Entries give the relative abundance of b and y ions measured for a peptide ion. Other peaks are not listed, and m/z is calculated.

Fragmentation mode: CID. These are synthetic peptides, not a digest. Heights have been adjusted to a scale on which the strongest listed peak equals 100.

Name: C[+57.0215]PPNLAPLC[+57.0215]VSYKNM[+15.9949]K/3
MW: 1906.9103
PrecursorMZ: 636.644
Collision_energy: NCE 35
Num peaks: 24
258.091 3 b2
355.143 2 b3
393.694 3 y6++
408.191 3 y3
443.229 1 y7++
523.244 3 y8++
536.286 2 y4
579.786 2 y9++
582.270 4 b5
628.312 25 y10++
653.308 4 b6
663.831 29 y11++
699.349 2 y5
720.373 10 y12++
777.394 6 y13++
786.381 5 y6
807.892 2 b14++
825.921 100 y14++
863.444 2 b8
874.447 3 y15++
881.410 3 b15++
885.450 2 y7
1045.480 1 y8
1255.617 2 y10

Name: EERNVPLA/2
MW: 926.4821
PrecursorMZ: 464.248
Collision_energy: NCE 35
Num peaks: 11
203.139 1 y2
300.192 84 y3
363.182 26 b6++
399.260 3 y4
399.727 1 y7++
415.194 3 b3
419.725 100 b7++
513.303 1 y5
628.305 54 b5
669.404 2 y6
838.442 2 b7

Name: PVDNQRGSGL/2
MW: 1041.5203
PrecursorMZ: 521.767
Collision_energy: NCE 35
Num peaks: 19
189.123 5 y2
197.128 15 b2
312.155 10 b3
333.177 4 y4
355.683 5 b6++
384.193 3 b7++
423.707 4 y8++
426.198 3 b4
427.709 4 b8++
456.220 12 b9++
473.241 5 y9++
489.278 27 y5
554.257 2 b5
617.337 4 y6
710.358 9 b6
731.379 19 y7
846.406 100 y8
854.411 2 b8
945.475 11 y9

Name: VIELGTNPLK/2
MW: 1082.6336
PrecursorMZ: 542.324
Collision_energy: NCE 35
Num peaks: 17
213.160 37 b2
342.202 31 b3
357.250 14 y3
436.248 9 y8++
455.286 29 b4
471.293 8 y4
492.790 5 y9++
512.308 10 b5
572.340 14 y5
613.356 4 b6
629.362 76 y6
727.398 5 b7
742.446 42 y7
824.451 1 b8
871.488 100 y8
937.535 6 b9
984.572 1 y9

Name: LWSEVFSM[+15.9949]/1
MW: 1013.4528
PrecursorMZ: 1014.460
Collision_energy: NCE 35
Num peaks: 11
300.171 3 b2
387.203 5 b3
400.154 31 y3
499.222 24 y4
516.245 11 b4
615.314 57 b5
628.265 11 y5
715.297 38 y6
762.382 83 b6
849.414 100 b7
901.376 4 y7

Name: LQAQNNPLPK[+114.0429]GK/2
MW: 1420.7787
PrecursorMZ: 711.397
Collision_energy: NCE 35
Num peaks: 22
204.134 1 y2
242.150 6 b2
313.187 4 b3
441.246 2 b4
446.272 4 y3
543.325 100 y4
555.289 5 b5
590.825 23 y10++
609.833 1 b10++
638.344 4 b11++
654.855 7 y11++
656.409 4 y5
669.331 11 b6
753.462 51 y6
766.384 2 b7
867.505 15 y7
879.468 25 b8
981.548 16 y8
1109.606 6 y9
1180.643 20 y10
1218.659 12 b10
1275.680 2 b11

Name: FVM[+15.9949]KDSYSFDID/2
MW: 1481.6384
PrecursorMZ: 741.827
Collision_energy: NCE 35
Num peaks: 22
247.144 5 b2
362.156 4 y3
394.180 3 b3
444.202 2 b7++
509.224 5 y4
522.274 3 b4
545.240 2 y9++
561.252 5 b9++
596.256 7 y5
618.758 100 y10++
637.301 6 b5
668.292 7 y11++
675.308 82 b11++
724.333 38 b6
759.320 4 y6
846.352 3 y7
887.397 13 b7
961.379 2 y8
974.429 8 b8
1089.474 4 y9
1121.497 16 b9
1236.524 28 b10

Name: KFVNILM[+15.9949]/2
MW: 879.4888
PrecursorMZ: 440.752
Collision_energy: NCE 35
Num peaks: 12
166.053 48 y1
276.171 16 b2
279.137 41 y2
358.229 4 b6++
375.239 23 b3
392.221 11 y3
489.282 8 b4
506.264 22 y4
602.366 41 b5
605.333 5 y5
715.450 100 b6
752.401 2 y6